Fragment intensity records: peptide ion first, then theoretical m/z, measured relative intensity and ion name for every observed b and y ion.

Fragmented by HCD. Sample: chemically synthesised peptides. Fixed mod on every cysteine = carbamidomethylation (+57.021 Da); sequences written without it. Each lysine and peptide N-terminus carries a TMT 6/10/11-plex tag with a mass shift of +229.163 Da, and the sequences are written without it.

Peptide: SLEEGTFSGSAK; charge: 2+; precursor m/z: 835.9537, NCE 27
317.20 78 b(1)
376.28 92 y(1)
430.29 68 b(2)
447.31 39 y(2)
534.34 24 y(3)
559.33 100 b(3)
591.37 54 y(4)
678.40 65 y(5)
688.37 98 b(4)
745.39 24 b(5)
825.47 43 y(6)
846.44 38 b(6)
926.51 15 y(7)
983.54 57 y(8)
993.51 25 b(7)
1080.54 17 b(8)
1112.58 34 y(9)
1137.56 7 b(9)
1224.59 12 b(10)
1241.62 24 y(10)
1295.63 14 b(11)
1354.71 13 y(11)

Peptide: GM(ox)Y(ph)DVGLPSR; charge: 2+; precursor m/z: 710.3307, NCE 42
175.12 48 y(1)
262.15 4 y(2)
287.19 21 b(1)
359.20 66 y(3)
472.29 12 y(4)
529.31 23 y(5)
628.38 100 y(6)
743.40 9 y(7)
792.28 11 b(4)
891.35 3 b(5)
948.37 8 b(6)
986.43 9 y(8)

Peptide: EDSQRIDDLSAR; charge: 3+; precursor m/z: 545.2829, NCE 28
175.12 18 y(1)
246.16 2 y(2)
333.19 4 y(3)
359.21 3 b(1)
423.22 12 b(5)²⁺
446.27 45 y(4)
474.24 46 b(2)
479.76 3 b(6)²⁺
537.29 44 y(9)²⁺
561.30 22 y(5)
580.80 100 y(10)²⁺
594.79 95 b(8)²⁺
638.32 6 y(11)²⁺
651.33 7 b(9)²⁺
676.33 10 y(6)
689.33 3 b(4)
694.85 15 b(10)²⁺
730.36 18 b(11)²⁺
789.41 6 y(7)

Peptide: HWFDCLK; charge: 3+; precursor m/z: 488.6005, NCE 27
245.18 3 y(2)²⁺
277.16 26 b(2)²⁺
325.20 16 y(3)²⁺
350.69 18 b(3)²⁺
367.23 43 b(1)
376.28 100 y(1)
382.71 4 y(4)²⁺
408.21 77 b(4)²⁺
456.25 4 y(5)²⁺
488.22 47 b(5)²⁺
489.36 65 y(2)
544.76 4 b(6)²⁺
549.29 3 y(6)²⁺
553.31 31 b(2)
649.39 35 y(3)
700.38 10 b(3)
764.42 41 y(4)
815.40 17 b(4)
911.49 5 y(5)
975.43 5 b(5)

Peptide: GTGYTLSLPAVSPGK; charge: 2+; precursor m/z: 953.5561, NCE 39
287.19 12 b(1)
376.28 31 y(1)
388.24 13 b(2)
433.30 8 y(2)
445.26 17 b(3)
530.35 100 y(3)
599.37 2 y(10)²⁺
608.32 25 b(4)
617.38 48 y(4)
709.37 28 b(5)
716.45 8 y(5)
787.49 3 y(6)
822.46 21 b(6)
884.54 33 y(7)
909.49 38 b(7)
997.62 4 y(8)
1022.57 17 b(8)
1084.66 3 y(9)
1119.62 1 b(9)
1190.66 5 b(10)
1289.73 2 b(11)
1376.76 1 b(12)

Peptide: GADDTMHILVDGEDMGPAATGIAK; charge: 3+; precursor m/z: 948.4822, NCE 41
287.19 3 b(1)
358.23 3 b(2)
376.28 33 y(1)
447.31 28 y(2)
473.26 14 b(3)
479.22 57 b(7)²⁺
535.76 15 b(8)²⁺
560.40 5 y(3)
588.28 39 b(4)
592.30 5 b(9)²⁺
617.42 18 y(4)
689.33 48 b(5)
699.35 2 b(11)²⁺
718.47 14 y(5)
789.50 7 y(6)
792.38 27 b(13)²⁺
820.37 100 b(6)
849.90 1 b(14)²⁺
860.54 3 y(7)
957.43 15 b(7)
957.59 4 y(8)
1014.61 5 y(9)
1070.51 3 b(8)
1145.66 1 y(10)
1183.60 1 b(9)